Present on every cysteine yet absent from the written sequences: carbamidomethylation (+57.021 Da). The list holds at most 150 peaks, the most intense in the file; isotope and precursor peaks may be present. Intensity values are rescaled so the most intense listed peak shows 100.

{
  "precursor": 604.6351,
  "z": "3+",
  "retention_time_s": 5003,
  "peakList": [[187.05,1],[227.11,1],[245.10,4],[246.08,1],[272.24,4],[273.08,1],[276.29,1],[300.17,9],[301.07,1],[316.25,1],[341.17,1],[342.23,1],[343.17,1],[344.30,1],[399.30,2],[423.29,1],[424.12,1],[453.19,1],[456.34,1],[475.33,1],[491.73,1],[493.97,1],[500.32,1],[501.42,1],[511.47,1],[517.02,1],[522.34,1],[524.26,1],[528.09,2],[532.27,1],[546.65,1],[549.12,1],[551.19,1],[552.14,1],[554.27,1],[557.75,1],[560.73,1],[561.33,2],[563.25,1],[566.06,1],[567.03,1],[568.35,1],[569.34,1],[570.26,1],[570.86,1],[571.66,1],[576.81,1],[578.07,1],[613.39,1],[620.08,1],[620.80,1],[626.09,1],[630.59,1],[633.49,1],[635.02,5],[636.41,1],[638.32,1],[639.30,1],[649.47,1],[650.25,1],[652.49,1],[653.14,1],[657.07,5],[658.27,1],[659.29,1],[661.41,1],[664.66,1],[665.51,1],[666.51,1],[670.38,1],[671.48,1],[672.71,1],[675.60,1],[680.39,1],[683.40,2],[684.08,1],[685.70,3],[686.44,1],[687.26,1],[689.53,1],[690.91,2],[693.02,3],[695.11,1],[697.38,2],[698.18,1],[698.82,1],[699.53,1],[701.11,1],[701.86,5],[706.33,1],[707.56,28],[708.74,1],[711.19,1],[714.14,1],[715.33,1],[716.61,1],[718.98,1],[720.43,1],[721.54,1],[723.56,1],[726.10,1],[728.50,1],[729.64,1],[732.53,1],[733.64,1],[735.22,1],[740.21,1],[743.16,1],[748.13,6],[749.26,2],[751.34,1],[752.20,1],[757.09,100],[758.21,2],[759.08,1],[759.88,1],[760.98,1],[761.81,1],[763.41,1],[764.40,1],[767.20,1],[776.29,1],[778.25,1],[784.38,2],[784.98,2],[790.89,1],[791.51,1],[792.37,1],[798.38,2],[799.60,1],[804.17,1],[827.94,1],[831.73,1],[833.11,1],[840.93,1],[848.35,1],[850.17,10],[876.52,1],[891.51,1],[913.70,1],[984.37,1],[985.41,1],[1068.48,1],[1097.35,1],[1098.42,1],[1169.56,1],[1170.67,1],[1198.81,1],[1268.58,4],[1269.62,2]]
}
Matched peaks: y2 at 245.10, y11++ at 657.07, y12++ at 707.56, y13++ at 757.09, y14++ at 850.17, b2 at 300.17, b13++ at 784.38, y13-H2O++ at 748.13, b6-H2O at 697.38, a2 at 272.24
Call: IWVTSKLWCNAHAPE
Confidence in the match: 99%
Modified residues: only the fixed ones
Calculated mass: 1810.8825 Da
Precursor error: +0.5 ppm
Bonds covered: 5 of 14
Protein match: Uncharacterized oxidoreductase C26F1.07 (SPAC26F1.07, Q10494)
Position in protein: 80-94
Organism: Schizosaccharomyces pombe
Precursor neutral mass: 1810.883 Da
Residues the ladder does not order: S5-A13, P14-E15

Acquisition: The sample is from Schizosaccharomyces pombe OY26. Conditions of this sample: strain: oy26; material: whole cell lysate; extract: in-gel digest with GluC. For digestion, Glu-C was used. Tandem mass spectra were obtained on LTQ Orbitrap Elite by means of CID fragmentation. The fragment scans are low resolution (about ±0.5 m/z).